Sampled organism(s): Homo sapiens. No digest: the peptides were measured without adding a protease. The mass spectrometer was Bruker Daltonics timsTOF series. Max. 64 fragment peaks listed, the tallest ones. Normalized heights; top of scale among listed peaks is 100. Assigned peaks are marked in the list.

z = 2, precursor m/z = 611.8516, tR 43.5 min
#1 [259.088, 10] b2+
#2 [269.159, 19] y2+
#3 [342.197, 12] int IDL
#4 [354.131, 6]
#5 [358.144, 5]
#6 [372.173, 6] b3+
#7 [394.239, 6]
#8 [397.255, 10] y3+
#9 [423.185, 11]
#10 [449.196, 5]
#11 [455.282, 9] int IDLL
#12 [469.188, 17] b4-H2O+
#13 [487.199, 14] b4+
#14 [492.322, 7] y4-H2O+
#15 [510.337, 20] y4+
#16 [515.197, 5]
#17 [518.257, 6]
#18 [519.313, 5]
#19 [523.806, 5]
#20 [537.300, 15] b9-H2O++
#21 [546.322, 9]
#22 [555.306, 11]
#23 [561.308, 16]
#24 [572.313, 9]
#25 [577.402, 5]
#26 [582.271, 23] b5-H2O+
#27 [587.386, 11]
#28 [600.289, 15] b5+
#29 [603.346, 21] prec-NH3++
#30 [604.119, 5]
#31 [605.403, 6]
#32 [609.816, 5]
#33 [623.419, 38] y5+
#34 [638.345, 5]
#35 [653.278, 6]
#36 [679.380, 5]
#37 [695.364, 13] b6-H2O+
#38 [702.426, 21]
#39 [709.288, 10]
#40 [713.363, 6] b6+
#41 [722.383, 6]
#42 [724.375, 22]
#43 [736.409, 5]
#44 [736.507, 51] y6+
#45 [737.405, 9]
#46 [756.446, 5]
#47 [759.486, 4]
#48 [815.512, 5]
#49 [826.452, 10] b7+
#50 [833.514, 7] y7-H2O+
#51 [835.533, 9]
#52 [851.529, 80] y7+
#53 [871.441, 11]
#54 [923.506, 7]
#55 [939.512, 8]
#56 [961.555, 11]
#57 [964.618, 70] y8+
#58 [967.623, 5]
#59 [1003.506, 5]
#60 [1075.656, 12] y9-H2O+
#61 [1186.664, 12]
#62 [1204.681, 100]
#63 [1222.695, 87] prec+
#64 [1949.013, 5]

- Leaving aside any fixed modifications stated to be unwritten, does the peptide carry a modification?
  The answer is no.

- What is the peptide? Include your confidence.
  EEIDLLIKHL, very strong, 99%

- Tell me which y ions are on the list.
  y2, y3, y4, y5, y6, y7 and y8.

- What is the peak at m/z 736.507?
  m/z 736.507 represents y6+, namely the last 6 residues (LLIKHL), charge 1+.

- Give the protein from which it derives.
  Mitogen-activated protein kinase kinase kinase 8 (MAP3K8, P41279), residues 12 to 21.

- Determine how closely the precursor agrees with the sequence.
  Calc. m/z 611.8557, error -6.7 ppm.